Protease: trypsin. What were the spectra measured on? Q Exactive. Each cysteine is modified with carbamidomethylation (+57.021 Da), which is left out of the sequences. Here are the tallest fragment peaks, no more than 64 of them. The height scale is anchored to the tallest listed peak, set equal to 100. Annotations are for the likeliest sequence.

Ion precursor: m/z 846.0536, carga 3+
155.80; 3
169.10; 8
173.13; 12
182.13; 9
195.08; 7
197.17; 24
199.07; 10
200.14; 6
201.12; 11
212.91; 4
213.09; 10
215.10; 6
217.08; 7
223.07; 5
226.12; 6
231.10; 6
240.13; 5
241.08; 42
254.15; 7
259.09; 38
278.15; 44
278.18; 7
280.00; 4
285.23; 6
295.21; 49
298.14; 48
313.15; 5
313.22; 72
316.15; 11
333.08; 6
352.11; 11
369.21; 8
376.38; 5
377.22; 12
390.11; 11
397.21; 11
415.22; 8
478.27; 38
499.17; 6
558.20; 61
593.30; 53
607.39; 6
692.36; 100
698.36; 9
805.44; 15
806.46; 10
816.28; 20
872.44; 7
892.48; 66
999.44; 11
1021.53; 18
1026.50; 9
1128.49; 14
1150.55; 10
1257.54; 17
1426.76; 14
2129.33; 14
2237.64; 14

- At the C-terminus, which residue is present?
  Residue: lysine (K).

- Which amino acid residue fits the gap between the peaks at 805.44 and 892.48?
  The spacing comes out at 87.04. That corresponds to serine (S), residue mass 87.03.

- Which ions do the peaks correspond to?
  278.15 y(2); 377.22 y(3); 478.27 y(4); 593.30 y(5); 692.36 y(6); 805.44 y(7); 892.48 y(8); 1021.53 y(9); 1150.55 y(10); 200.14 b(2); 313.22 b(3); 698.36 b(7); 1128.49 b(11); 1257.54 b(12); 182.13 b(2)-H2O; 295.21 b(3)-H2O; 285.23 a(3); 169.10 int. PA; 173.13 int. SI-CO; 199.07 int. ES-H2O; 201.12 int. SI; 215.10 int. VD; 217.08 int. ES; 226.12 int. PAG; 231.10 int. EE-CO; 241.08 int. EE-H2O; 259.09 int. EE; 298.14 int. VDT-H2O; 316.15 int. VDT; 333.08 int. CGD; 390.11 int. GCGD; 415.22 int. SIVD; 558.20 int. PAGCGD

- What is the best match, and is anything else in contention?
  1) KAIPAGCGDEEEEEESIVDTVMK [very strong]

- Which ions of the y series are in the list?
  y2, y3, y4, y5, y6, y7, y8, y9 and y10.